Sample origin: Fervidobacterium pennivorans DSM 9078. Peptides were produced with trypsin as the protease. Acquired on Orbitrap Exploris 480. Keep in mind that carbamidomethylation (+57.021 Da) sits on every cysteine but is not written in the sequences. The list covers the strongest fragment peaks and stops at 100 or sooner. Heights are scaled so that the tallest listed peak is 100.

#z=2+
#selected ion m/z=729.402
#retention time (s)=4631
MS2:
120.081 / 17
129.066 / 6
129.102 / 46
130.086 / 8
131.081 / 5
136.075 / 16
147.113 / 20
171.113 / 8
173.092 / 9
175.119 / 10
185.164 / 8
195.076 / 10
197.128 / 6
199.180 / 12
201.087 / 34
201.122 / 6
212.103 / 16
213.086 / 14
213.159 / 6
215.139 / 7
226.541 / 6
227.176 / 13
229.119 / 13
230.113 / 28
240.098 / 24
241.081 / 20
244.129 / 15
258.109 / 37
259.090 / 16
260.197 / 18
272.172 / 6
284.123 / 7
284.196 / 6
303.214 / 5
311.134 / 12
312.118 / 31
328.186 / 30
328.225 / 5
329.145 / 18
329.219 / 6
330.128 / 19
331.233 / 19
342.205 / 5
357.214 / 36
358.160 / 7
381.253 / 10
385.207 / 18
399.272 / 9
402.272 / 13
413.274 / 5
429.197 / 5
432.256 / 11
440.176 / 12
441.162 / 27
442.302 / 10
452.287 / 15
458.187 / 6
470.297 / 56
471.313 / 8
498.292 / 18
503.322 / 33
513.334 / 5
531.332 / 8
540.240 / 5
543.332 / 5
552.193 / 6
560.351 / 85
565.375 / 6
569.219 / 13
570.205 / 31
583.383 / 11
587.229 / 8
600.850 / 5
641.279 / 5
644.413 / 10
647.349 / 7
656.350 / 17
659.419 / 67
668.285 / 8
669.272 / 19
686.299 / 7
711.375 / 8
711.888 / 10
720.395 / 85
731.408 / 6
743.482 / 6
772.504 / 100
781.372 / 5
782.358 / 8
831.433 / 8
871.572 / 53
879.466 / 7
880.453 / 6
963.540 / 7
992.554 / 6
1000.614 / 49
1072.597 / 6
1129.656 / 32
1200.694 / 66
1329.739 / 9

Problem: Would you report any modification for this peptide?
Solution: No, nothing to report.

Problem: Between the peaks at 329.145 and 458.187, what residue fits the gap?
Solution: Subtraction gives 129.042, which matches the residue mass of glutamate (E) (129.043).

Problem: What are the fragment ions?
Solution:
147.113 y1
303.214 y2
560.351 y5
659.419 y6
772.504 y7
871.572 y8
1000.614 y9
1129.656 y10
1200.694 y11
600.850 y11++
1329.739 y12
258.109 b2
329.145 b3
458.187 b4
587.229 b5
686.299 b6
656.350 b12++
129.102 y1-H2O
130.086 y1-NH3
399.272 y3-NH3
240.098 b2-H2O
241.081 b2-NH3
311.134 b3-H2O
312.118 b3-NH3
440.176 b4-H2O
441.162 b4-NH3
569.219 b5-H2O
570.205 b5-NH3
668.285 b6-H2O
669.272 b6-NH3
781.372 b7-H2O
782.358 b7-NH3
647.349 b12-H2O++
230.113 a2
720.395 precursor-H2O++
173.092 int EA-CO
185.164 int VL-CO
201.087 int EA
201.122 int SL
213.159 int VL
229.119 int EV
244.129 int VGS
330.128 int EAE
342.205 int EVL
357.214 int LVGS
358.160 int EEV
429.197 int AEEV

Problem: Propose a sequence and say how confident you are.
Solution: QEAEEVLVGSLRK, near certain

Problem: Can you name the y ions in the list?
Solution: y1, y2, y5, y6, y7, y8, y9, y10, y11 and y12.

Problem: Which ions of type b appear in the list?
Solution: b2, b3, b4, b5, b6 and b12.